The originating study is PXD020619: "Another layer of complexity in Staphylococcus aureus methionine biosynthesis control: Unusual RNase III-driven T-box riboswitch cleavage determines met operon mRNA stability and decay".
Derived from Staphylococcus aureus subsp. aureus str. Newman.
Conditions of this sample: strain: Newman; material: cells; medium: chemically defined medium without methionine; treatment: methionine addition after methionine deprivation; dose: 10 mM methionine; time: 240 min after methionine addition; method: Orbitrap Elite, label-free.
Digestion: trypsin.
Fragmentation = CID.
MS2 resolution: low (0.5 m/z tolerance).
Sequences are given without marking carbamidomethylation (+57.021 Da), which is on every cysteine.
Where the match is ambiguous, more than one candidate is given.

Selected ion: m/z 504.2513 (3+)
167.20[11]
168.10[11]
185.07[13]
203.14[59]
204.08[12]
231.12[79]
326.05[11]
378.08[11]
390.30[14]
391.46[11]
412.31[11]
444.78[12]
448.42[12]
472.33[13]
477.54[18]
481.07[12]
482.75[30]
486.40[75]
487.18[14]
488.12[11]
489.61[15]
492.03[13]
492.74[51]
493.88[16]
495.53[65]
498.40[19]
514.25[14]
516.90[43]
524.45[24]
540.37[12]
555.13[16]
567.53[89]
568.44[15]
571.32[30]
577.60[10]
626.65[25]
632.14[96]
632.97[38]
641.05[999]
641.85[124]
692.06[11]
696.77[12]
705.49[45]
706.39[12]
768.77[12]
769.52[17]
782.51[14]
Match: TEFTHINQQGHAK (99%)
Modified residues: none
Molecular formula: C65H99N21O21
Backbone bonds with an ion: 5 of 12
Labelled peaks:
- y9++, 516.90
- y10++, 567.53
- y11++, 641.05
- y12++, 705.49
- b2, 231.12
- b8++, 486.40
- a2, 203.14
- y11-H2O++ or y11-NH3++, 632.14